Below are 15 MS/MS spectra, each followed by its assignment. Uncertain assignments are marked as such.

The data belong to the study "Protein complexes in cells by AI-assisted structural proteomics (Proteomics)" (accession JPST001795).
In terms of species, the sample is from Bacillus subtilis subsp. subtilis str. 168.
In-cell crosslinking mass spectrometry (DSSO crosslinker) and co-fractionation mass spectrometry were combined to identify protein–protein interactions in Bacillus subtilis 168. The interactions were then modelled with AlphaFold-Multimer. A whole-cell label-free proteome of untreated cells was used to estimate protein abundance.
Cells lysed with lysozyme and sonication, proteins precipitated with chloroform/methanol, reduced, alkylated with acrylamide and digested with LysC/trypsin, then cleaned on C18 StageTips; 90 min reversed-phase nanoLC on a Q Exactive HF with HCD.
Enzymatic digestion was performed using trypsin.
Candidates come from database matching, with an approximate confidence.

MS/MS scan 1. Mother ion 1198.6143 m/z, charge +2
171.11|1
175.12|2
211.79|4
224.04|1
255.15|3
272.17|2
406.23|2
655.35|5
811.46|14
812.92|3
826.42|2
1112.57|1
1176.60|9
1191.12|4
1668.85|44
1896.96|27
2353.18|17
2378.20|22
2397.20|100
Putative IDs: {"GIITDLDNTLVEWDRPNATPR": "90%"}
Modifications: none
Error: +0.4 ppm
Bond coverage: 8 of 20
From protein: Probable phosphatase YqeG (yqeG, P54452)
Explained peaks: 171.11 b2+; 175.12 y1+; 255.15 y2-NH3+; 272.17 y2+; 655.35 y6+; 811.46 y7+; 826.42 y14-NH3++; 1112.57 y9+; 1668.85 y14+; 1896.96 y16+

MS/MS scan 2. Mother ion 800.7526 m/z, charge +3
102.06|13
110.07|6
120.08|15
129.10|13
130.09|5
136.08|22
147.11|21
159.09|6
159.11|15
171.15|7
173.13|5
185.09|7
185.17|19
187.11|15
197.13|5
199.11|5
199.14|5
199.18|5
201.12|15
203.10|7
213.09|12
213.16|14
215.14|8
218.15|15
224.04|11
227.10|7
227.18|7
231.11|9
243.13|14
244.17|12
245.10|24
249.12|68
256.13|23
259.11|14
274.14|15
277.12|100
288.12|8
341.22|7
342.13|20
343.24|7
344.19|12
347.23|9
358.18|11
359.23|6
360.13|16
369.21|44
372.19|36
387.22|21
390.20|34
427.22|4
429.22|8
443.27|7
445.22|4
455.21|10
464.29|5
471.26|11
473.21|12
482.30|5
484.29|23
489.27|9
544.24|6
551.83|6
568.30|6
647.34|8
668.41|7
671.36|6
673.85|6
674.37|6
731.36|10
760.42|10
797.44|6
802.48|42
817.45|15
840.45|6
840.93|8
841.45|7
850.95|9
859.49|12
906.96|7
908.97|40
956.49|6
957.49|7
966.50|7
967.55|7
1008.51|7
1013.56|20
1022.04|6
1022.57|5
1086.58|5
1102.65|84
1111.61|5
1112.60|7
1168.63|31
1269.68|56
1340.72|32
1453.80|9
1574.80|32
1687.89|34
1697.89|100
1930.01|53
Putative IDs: {"EFIVVDPM[Oxidation]LATGGSAVEAIHSLK": "98%"}
Modifications: oxidation on M8
Error: -1.9 ppm
Bond coverage: 14 of 22
From protein: Uracil phosphoribosyltransferase (upp, P39149)
Explained peaks: 102.06 a1+; 110.07 immonium H; 120.08 immonium F; 129.10 y1-H2O+; 130.09 y1-NH3+; 147.11 y1+; 249.12 a2+; 259.11 b2-H2O+; 277.12 b2+; 347.23 y3+; 358.18 PM[Oxidation]L internal; 372.19 b3-H2O+; 390.20 b3+; 429.22 PM[Oxidation]LA internal; 471.26 b4-H2O+; 484.29 y4+; 489.27 b4+; 668.41 y6+; 840.45 y17-H2O++; 840.93 y17-NH3++; 906.96 y18++; 956.49 y19++; 1111.61 y11+; 1168.63 y12+; 1269.68 y13+; 1340.72 y14+; 1453.80 y15+; 1697.89 y17+

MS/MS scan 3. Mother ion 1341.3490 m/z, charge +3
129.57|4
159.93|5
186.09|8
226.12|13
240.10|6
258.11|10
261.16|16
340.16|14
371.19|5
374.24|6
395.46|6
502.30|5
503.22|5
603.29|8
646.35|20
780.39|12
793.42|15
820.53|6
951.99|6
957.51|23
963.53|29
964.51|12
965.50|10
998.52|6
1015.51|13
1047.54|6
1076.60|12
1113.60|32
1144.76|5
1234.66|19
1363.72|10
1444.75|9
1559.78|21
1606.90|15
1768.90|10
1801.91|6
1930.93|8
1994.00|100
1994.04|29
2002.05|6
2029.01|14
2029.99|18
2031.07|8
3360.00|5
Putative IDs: {"GQIERPYIGVSMLDLEQVPQNYQEGTLGLFGSQLNK": "99%"}
Modifications: none
Error: -0.1 ppm
Bond coverage: 18 of 35
From protein: Serine protease Do-like HtrA (htrA, O34358)
Explained peaks: 186.09 b2+; 226.12 PQ internal; 240.10 EQ-H2O internal; 258.11 EQ internal; 261.16 y2+; 340.16 PQN internal; 371.19 QIE internal; 374.24 y3+; 502.30 y4+; 503.22 PQNY internal; 646.35 y6+; 780.39 b14++; 793.42 y7+; 957.51 b8+; 963.53 y9+; 965.50 b17++; 1076.60 y10+; 1113.60 b10+; 1234.66 y12+; 1363.72 y13+; 1444.75 b13+; 1559.78 b14+; 1768.90 y16+; 1801.91 b16+; 1994.00 y18+; 2029.01 b18+

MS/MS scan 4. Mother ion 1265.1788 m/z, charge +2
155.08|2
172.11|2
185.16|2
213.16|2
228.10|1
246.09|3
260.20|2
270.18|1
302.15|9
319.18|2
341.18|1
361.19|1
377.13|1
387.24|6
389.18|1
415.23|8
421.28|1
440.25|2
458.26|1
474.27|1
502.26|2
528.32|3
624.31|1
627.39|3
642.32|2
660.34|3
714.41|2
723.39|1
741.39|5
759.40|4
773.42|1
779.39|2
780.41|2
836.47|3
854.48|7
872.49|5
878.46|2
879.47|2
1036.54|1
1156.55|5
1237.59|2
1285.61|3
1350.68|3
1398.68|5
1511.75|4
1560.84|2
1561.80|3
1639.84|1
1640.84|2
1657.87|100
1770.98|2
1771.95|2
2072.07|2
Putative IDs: {"LVGTSPGFIPPILNEDVYDEIIK": "99%"}
Modifications: none
Error: +0.6 ppm
Bond coverage: 9 of 22
From protein: Probable cysteine synthase (ytkP, O34476)
Explained peaks: 155.08 PG internal; 185.16 a2+; 213.16 b2+; 260.20 y2+; 270.18 b3+; 302.15 PGF internal; 389.18 SPGF internal; 415.23 PGFI internal; 421.28 IPPI internal; 440.25 b5-H2O+; 458.26 b5+; 723.39 y12-H2O++; 741.39 b8-H2O+; 759.40 b8+; 780.41 y6+; 854.48 b9-H2O+; 872.49 b9+; 1036.54 y18++; 1237.59 y10+; 1350.68 y11+; 1639.84 y14-H2O+; 1640.84 y14-NH3+; 1657.87 y14+; 2072.07 y18+

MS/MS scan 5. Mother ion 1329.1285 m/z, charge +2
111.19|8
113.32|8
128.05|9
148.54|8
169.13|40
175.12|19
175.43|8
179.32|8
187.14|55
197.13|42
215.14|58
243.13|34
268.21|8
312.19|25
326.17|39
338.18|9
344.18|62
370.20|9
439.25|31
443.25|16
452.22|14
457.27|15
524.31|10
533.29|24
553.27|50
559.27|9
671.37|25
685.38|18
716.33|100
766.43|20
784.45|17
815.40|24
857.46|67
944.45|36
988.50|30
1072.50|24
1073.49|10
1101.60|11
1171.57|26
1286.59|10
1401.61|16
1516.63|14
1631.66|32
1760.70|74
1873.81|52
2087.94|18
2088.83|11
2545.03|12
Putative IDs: {"LETLIDVLEDDDDVQEVYTNYR": "99%"}
Modifications: none
Error: +1.2 ppm
Bond coverage: 19 of 21
From protein: Probable transcriptional regulatory protein YrbC (yrbC, P94447)
Explained peaks: 175.12 y1+; 215.14 a2+; 243.13 b2+; 326.17 b3-H2O+; 338.18 y2+; 344.18 b3+; 439.25 b4-H2O+; 443.25 TLID internal; 452.22 y3+; 457.27 b4+; 553.27 y4+; 685.38 b6+; 716.33 y5+; 766.43 b7-H2O+; 784.45 b7+; 815.40 y6+; 944.45 y7+; 1072.50 y8+; 1171.57 y9+; 1286.59 y10+; 1401.61 y11+; 1516.63 y12+; 1631.66 y13+; 1760.70 y14+; 1873.81 y15+

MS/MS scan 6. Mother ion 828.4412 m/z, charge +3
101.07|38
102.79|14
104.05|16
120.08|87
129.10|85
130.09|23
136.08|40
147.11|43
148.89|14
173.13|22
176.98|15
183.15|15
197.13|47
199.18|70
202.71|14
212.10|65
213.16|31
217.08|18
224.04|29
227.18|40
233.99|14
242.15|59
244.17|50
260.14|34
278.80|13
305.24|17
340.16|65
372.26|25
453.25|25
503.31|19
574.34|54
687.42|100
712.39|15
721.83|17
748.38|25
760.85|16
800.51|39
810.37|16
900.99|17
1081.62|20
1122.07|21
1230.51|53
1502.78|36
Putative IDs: {"GALPNQLC[+71.0371]IEDMDVLILAMKPK": "90%"}
From protein: Pyrroline-5-carboxylate reductase 1 (proH, P0CI77)
Explained peaks: 101.07 a2+; 104.05 immonium M; 129.10 y1-H2O+; 130.09 y1-NH3+; 147.11 y1+; 242.15 b3+; 244.17 y2+; 340.16 PNQ internal; 372.26 y3+; 453.25 b5+; 574.34 y5+; 687.42 y6+; 800.51 y7+; 1502.78 y13+

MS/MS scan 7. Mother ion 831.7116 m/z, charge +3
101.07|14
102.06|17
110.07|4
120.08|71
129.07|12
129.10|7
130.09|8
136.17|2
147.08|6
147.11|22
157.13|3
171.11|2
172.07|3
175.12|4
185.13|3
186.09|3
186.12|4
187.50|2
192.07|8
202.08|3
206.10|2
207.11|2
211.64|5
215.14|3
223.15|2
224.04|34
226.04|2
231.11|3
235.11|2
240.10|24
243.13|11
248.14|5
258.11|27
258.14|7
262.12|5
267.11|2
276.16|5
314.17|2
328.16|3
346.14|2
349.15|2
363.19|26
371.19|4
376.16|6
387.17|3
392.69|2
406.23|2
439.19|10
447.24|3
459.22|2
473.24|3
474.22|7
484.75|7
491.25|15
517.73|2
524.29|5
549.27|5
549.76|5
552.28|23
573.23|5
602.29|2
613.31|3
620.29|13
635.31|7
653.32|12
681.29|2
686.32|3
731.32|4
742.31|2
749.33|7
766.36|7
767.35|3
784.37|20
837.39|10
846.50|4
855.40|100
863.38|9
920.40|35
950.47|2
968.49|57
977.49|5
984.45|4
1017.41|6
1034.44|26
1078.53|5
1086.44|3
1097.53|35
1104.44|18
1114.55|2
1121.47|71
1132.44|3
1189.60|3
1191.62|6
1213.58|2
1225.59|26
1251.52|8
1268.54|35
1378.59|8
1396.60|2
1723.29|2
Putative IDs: {"ATEHITMAIEQFSNGNEEQSEK": "99%"}
Modifications: none
Error: +0.2 ppm
Bond coverage: 18 of 21
From protein: Methyl-accepting chemotaxis protein McpB (mcpB, P39215)
Explained peaks: 101.07 immonium Q; 102.06 immonium E; 110.07 immonium H; 120.08 immonium F; 129.10 y1-H2O+; 130.09 y1-NH3+; 147.11 y1+; 157.13 AI-CO internal; 172.07 NG internal; 185.13 AI internal; 202.08 SN internal; 207.11 FS-CO internal; 215.14 IT internal; 235.11 FS internal; 240.10 EQ-H2O internal; 243.13 IE internal; 258.11 EQ internal; 258.14 y2-H2O+; 267.11 EH internal; 276.16 y2+; 314.17 AIE internal; 349.15 FSN internal; 363.19 y3+; 371.19 IEQ internal; 392.69 b7++; 439.19 b4+; 473.24 y4-H2O+; 474.22 y4-NH3+; 484.75 b9++; 491.25 y4+; 517.73 y9++; 524.29 a5+; 549.27 b10++; 552.28 b5+; 602.29 y5-H2O+; 613.31 b11++; 620.29 y5+; 635.31 b6-H2O+; 653.32 b6+; 731.32 y6-H2O+; 749.33 y6+; 766.36 b7-H2O+; 784.37 b7+; 837.39 b8-H2O+; 855.40 b8+; 863.38 y7+; 920.40 y8+; 950.47 b9-H2O+; 968.49 b9+; 1017.41 y9-NH3+; 1034.44 y9+; 1097.53 b10+; 1104.44 y10-NH3+; 1121.47 y10+; 1225.59 b11+; 1251.52 y11-NH3+; 1268.54 y11+; 1378.59 y12-H2O+; 1396.60 y12+

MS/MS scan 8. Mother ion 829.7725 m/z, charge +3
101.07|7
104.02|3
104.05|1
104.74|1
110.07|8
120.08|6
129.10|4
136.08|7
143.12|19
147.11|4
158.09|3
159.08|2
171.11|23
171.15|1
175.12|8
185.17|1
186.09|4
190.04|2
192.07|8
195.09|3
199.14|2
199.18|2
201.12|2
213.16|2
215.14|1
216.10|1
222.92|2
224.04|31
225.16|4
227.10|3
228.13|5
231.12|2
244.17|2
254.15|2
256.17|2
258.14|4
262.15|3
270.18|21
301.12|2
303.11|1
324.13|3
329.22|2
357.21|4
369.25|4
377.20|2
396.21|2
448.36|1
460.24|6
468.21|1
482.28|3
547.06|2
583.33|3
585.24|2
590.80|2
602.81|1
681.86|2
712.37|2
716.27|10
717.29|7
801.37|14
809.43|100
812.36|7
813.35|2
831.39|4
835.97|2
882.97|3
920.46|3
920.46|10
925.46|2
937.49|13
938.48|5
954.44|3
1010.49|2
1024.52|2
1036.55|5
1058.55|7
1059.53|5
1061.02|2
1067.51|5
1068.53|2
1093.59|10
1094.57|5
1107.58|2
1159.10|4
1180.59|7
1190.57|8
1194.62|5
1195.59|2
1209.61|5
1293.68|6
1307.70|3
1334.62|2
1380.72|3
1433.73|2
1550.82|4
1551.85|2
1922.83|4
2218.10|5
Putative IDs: {"AVVVMDSDHIILSAVQPETVAHR": "99%"}
Modifications: none
Error: +0.2 ppm
Bond coverage: 16 of 22
From protein: Extracellular matrix regulatory protein A (remA, Q7WY72)
Explained peaks: 101.07 immonium Q; 104.05 immonium M; 110.07 immonium H; 143.12 a2+; 158.09 y1-NH3+; 159.08 SA internal; 171.11 b2+; 171.15 VV-CO internal; 175.12 y1+; 199.14 VV internal; 201.12 LS internal; 227.10 PE internal; 228.13 VQ internal; 231.12 VM internal; 258.14 SAV internal; 270.18 b3+; 369.25 b4+; 396.21 y7-H2O++; 460.24 y8-H2O++; 482.28 y4+; 583.33 y5+; 590.80 b11++; 681.86 b13-H2O++; 712.37 y6+; 809.43 y7+; 835.97 y15++; 920.46 y8-NH3+; 937.49 y8+; 954.44 b9+; 1036.55 y9+; 1067.51 b10+; 1107.58 y10+; 1159.10 y21++; 1180.59 b11+; 1194.62 y11+; 1293.68 b12+; 1307.70 y12+; 1380.72 b13+; 1433.73 b14-H2O+; 1550.82 b15+; 2218.10 y20+

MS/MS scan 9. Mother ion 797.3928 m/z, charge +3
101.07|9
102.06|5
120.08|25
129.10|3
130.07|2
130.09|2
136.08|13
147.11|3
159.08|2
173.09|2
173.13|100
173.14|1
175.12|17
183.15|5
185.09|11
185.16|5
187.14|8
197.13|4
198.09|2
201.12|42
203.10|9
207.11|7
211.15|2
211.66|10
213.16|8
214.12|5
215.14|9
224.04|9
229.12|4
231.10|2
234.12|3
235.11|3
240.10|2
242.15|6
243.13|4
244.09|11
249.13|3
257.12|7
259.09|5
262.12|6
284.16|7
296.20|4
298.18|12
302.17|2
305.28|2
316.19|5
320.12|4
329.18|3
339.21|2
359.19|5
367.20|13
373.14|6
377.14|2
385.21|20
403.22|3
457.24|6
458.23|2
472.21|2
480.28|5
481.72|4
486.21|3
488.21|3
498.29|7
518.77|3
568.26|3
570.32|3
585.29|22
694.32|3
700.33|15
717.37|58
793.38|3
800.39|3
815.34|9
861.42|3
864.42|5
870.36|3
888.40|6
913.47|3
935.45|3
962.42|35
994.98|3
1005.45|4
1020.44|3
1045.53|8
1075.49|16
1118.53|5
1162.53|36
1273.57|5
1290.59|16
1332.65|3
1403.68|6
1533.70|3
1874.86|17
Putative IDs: {"SITTIVNEELQSIFDDC[+71.0371]HVR": "90%"}
From protein: Phosphoribosylaminoimidazole-succinocarboxamide synthase (purC, P12046)
Explained peaks: 101.07 immonium Q; 102.06 immonium E; 120.08 immonium F; 173.13 a2+; 175.12 y1+; 185.09 TT-H2O internal; 185.16 IV-CO internal; 187.14 IT-CO internal; 197.13 IT-H2O internal; 201.12 b2+; 203.10 TT internal; 213.16 IV internal; 214.12 VN internal; 215.14 IT internal; 231.10 EE-CO internal; 242.15 LQ internal; 243.13 EL internal; 244.09 NE internal; 259.09 EE internal; 284.16 b3-H2O+; 298.18 ITT-H2O internal; 302.17 b3+; 316.19 ITT internal; 329.18 LQS internal; 373.14 NEE internal; 385.21 b4-H2O+; 403.22 b4+; 481.72 y7++; 498.29 b5-H2O+; 568.26 y4-NH3+; 585.29 y4+; 700.33 y5+; 815.34 y6+; 888.40 y14++; 962.42 y7+; 1075.49 y8+; 1162.53 y9+; 1273.57 y10-NH3+; 1290.59 y10+; 1403.68 y11+; 1874.86 y15+

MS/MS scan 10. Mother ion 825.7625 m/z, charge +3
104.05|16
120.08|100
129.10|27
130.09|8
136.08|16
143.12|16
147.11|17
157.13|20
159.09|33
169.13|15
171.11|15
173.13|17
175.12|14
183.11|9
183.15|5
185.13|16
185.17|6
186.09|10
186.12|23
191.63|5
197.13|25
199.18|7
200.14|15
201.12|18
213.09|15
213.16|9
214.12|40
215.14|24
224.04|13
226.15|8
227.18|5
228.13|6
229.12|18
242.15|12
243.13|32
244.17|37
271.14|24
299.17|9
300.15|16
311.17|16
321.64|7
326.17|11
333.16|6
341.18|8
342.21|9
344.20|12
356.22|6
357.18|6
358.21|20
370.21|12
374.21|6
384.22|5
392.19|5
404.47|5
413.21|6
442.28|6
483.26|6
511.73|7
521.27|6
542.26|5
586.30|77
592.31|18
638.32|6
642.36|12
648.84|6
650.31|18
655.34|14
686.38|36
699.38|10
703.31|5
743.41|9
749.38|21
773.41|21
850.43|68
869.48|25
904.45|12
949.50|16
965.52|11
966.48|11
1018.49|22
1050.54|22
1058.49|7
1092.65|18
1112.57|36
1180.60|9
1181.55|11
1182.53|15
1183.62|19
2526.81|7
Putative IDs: {"IEGVANAPVNFALETVTVEYNPK": "99%"}
Modifications: none
Error: -1.5 ppm
Bond coverage: 15 of 22
From protein: Copper-exporting P-type ATPase (copA, O32220)
Explained peaks: 120.08 immonium F; 129.10 y1-H2O+; 130.09 y1-NH3+; 136.08 immonium Y; 147.11 y1+; 215.14 a2+; 226.15 y2-H2O+; 228.13 GVA internal; 243.13 b2+; 244.17 y2+; 300.15 b3+; 311.17 PVN internal; 333.16 NFA internal; 341.18 y3-NH3+; 357.18 EGVA internal; 358.21 y3+; 521.27 y4+; 638.32 b7-NH3+; 650.31 y5+; 655.34 b7+; 749.38 y6+; 850.43 y7+; 949.50 y8+; 965.52 b10+; 1050.54 y9+; 1112.57 b11+; 1183.62 b12+

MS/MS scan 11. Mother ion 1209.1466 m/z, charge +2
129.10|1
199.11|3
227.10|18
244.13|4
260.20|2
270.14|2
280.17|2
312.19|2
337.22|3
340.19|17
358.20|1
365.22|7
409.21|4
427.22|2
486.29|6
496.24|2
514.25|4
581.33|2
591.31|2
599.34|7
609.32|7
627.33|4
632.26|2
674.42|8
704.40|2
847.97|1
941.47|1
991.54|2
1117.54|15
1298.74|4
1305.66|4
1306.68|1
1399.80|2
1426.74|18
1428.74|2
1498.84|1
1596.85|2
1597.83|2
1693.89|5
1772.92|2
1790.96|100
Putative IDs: {"SSLPELPPGLPVIPEEFEPELK": "90%"}
Modifications: none
Error: +0.4 ppm
Bond coverage: 8 of 21
From protein: Ribosomal RNA small subunit methyltransferase H (rsmH, Q07876)
Explained peaks: 129.10 y1-H2O+; 199.11 PE-CO internal; 227.10 PE internal; 260.20 y2+; 270.14 b3-H2O+; 340.19 LPE internal; 365.22 LPPG internal; 427.22 SLPE internal; 486.29 y4+; 496.24 b5-H2O+; 514.25 b5+; 591.31 PELPPG internal; 599.34 a6+; 609.32 b6-H2O+; 627.33 b6+; 632.26 PEEFE internal; 991.54 b10+; 1117.54 y9+; 1426.74 y12+; 1596.85 y14+; 1693.89 y15+; 1772.92 y16-H2O+; 1790.96 y16+

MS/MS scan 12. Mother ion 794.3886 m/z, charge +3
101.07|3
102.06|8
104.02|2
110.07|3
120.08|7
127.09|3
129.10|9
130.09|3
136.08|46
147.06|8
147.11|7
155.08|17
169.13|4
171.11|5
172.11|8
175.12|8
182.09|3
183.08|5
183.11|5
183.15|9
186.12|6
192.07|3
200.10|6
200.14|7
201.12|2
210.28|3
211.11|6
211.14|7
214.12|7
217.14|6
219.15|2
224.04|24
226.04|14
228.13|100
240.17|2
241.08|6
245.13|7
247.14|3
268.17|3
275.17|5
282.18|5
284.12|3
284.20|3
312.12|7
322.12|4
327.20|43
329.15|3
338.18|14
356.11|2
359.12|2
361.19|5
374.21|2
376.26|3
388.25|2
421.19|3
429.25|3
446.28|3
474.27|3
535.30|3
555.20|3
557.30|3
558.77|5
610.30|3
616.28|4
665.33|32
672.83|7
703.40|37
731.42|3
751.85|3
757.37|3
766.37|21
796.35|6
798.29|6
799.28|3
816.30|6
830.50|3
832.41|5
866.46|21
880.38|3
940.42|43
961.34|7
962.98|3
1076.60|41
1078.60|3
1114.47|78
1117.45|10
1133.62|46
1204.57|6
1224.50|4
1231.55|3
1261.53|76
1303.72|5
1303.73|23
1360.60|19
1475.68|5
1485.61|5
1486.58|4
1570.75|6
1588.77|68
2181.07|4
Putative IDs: {"QAEEDGADYVGLGPIYPTETKK": "45%", "QAEEDGADYVGIGPIYPTETKK": "45%"}
Explained peaks (first sequence): 101.07 a1+; 102.06 immonium E; 129.10 y1-H2O+; 130.09 y1-NH3+; 136.08 immonium Y; 147.11 y1+; 172.11 a2+; 182.09 b2-H2O+; 183.08 b2-NH3+; 200.10 b2+; 228.13 GLG internal; 268.17 LGP internal; 312.12 b3-NH3+; 327.20 VGLG internal; 329.15 b3+; 359.12 DGAD internal; 374.21 PIY internal; 376.26 y3+; 555.20 b5-H2O+; 557.30 PTETK internal; 703.40 y6+; 798.29 b8-H2O+; 799.28 b8-NH3+; 816.30 b8+; 866.46 y7+; 1076.60 y9+; 1117.45 b11-H2O+; 1133.62 y10+; 1303.72 y12+

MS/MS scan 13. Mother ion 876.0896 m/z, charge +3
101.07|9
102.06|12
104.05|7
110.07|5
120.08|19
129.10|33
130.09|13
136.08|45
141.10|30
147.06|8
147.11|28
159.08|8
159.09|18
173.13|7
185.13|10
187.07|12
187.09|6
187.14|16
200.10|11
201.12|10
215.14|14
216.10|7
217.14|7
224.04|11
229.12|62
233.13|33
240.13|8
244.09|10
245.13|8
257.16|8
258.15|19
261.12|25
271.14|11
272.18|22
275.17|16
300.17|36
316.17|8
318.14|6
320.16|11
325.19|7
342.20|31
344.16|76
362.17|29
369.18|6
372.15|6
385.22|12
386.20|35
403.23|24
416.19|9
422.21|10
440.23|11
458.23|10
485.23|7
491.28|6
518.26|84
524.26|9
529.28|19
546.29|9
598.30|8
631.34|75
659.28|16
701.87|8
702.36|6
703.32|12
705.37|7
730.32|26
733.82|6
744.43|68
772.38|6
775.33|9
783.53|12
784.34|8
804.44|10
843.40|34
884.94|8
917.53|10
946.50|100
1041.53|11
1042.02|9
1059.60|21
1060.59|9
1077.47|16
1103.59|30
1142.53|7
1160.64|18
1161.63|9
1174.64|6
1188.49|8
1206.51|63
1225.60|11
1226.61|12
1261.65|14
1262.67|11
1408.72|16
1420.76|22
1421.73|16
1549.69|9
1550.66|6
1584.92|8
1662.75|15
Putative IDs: {"IWSAAC[+71.0371]STGEEPYTLAMLLDQQK": "90%"}
From protein: Chemotaxis protein methyltransferase (cheR, P31105)
Explained peaks: 101.07 immonium Q; 102.06 immonium E; 104.05 immonium M; 129.10 y1-H2O+; 130.09 y1-NH3+; 136.08 immonium Y; 147.11 y1+; 159.08 SA internal; 159.09 immonium W; 185.13 LA internal; 187.07 GE internal; 187.14 TL-CO internal; 201.12 LD-CO internal; 215.14 TL internal; 216.10 DQ-CO internal; 217.14 ML-CO internal; 229.12 LD internal; 233.13 PY-CO internal; 244.09 DQ internal; 245.13 ML internal; 257.16 y2-H2O+; 258.15 y2-NH3+; 261.12 PY internal; 272.18 a2+; 275.17 y2+; 300.17 b2+; 316.17 y5++; 342.20 LLD internal; 344.16 PYT-H2O internal; 362.17 PYT internal; 372.15 DQQ internal; 385.22 y3-H2O+; 386.20 y3-NH3+; 403.23 y3+; 416.19 WSAA internal; 440.23 b4-H2O+; 458.23 b4+; 518.26 y4+; 529.28 b5+; 546.29 PYTLA internal; 631.34 y5+; 701.87 y12-H2O++; 702.36 y12-NH3++; 703.32 b6+; 744.43 y6+; 946.50 y8+; 1059.60 y9+; 1077.47 b10+; 1160.64 y10+; 1188.49 b11-H2O+; 1206.51 b11+; 1420.76 y12+; 1549.69 b14-H2O+; 1662.75 b15-H2O+

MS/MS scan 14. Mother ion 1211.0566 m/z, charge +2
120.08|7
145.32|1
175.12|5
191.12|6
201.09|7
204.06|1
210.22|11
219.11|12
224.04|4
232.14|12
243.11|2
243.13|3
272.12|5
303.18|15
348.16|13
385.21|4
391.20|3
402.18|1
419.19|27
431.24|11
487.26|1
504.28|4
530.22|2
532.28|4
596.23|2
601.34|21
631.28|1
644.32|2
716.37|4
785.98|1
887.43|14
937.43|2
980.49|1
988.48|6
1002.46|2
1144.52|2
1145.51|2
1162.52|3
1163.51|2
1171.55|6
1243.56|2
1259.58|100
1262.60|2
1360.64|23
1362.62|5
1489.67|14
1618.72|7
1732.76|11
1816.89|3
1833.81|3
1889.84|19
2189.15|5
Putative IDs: {"FAEAIGTNQETPC[+71.0371]TGNDGLQAGR": "90%"}
From protein: Uncharacterized oxidoreductase YrbE (yrbE, O05389)
Explained peaks: 120.08 immonium F; 175.12 y1+; 191.12 a2+; 201.09 AE internal; 219.11 b2+; 232.14 y2+; 243.11 NQ internal; 272.12 AEA internal; 303.18 y3+; 348.16 b3+; 385.21 AEAI internal; 391.20 a4+; 419.19 b4+; 431.24 y4+; 504.28 a5+; 532.28 b5+; 601.34 y6+; 716.37 y7+; 887.43 y9+; 988.48 y10+; 1144.52 b11-H2O+; 1145.51 b11-NH3+; 1259.58 b12+; 1360.64 y13+; 1489.67 y14+; 1889.84 y18+

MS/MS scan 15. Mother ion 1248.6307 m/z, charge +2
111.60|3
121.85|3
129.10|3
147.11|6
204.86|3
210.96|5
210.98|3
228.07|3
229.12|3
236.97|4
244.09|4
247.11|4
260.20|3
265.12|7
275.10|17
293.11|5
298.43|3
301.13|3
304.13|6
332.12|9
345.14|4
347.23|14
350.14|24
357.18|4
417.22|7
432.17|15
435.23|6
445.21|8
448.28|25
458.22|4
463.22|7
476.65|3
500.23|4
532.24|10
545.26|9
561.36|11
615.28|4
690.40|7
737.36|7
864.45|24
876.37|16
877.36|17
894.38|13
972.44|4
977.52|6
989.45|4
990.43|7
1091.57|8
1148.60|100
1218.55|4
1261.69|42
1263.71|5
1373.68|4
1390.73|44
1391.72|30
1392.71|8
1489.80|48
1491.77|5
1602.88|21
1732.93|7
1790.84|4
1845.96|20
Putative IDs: {"EYGLSTNEIVELGNLC[+71.0371]ELTSLK": "90%"}
From protein: Uncharacterized protein YkrK (ykrK, O31656)
Explained peaks: 129.10 y1-H2O+; 147.11 y1+; 229.12 VE internal; 244.09 NE internal; 260.20 y2+; 265.12 a2+; 275.10 b2-H2O+; 293.11 b2+; 332.12 b3-H2O+; 345.14 TNE internal; 347.23 y3+; 350.14 b3+; 357.18 NEI internal; 432.17 STNE internal; 435.23 a4+; 445.21 b4-H2O+; 448.28 y4+; 458.22 TNEI internal; 463.22 b4+; 532.24 b5-H2O+; 561.36 y5+; 690.40 y6+; 864.45 y7+; 876.37 b8-H2O+; 877.36 b8-NH3+; 894.38 b8+; 977.52 y8+; 989.45 b9-H2O+; 990.43 b9-NH3+; 1091.57 y9+; 1148.60 y10+; 1218.55 b11-NH3+; 1261.69 y11+; 1390.73 y12+; 1489.80 y13+; 1602.88 y14+; 1845.96 y16+